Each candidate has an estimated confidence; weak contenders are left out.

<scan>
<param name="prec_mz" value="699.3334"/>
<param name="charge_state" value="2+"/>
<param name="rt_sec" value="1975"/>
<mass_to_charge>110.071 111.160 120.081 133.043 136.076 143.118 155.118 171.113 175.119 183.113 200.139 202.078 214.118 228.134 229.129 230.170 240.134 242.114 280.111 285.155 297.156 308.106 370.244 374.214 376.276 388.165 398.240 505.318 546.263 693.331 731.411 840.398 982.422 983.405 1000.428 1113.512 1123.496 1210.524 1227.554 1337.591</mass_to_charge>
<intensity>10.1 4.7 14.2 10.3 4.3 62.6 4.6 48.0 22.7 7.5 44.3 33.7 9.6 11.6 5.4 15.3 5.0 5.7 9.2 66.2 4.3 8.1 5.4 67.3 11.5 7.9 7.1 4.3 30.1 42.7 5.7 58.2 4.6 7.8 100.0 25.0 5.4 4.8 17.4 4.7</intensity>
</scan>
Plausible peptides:
1. AVNIC(+57.02)FFGDGAAR, firm
Modifications: carbamidomethylation on C5; Monoisotopic mass: 1396.6558 Da; Backbone bonds with an ion: 8 of 12; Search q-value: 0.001
Ions assigned:
175.119  y1
374.214  y4
546.263  y6
693.331  y7
840.398  y8
1000.428  y9
1113.512  y10
1227.554  y11
171.113  b2
285.155  b3
398.240  b4
229.129  y2-17
982.422  y9-18
983.405  y9-17
1210.524  y11-17
143.118  a2
370.244  a4
200.139  NI-28 internal
214.118  VN internal
228.134  NI internal
280.111  C(+57.02)F-28 internal
308.106  C(+57.02)F internal
388.165  NIC(+57.02) internal
120.081  immonium F
133.043  immonium C(cam)

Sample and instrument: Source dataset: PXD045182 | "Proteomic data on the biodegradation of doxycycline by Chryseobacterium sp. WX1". The sample was obtained from Chryseobacterium sp. P567. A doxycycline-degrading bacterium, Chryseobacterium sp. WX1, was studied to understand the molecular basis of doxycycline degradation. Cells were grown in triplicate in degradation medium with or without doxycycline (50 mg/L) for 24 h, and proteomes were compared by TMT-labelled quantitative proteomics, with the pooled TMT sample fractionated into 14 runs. Sample conditions: strain: WX1; material: cells; time: 24 h; medium: doxycycline degradation medium. The proteins had been digested by trypsin. For these measurements the instrument was Orbitrap Exploris 480 and fragmentation was done by HCD.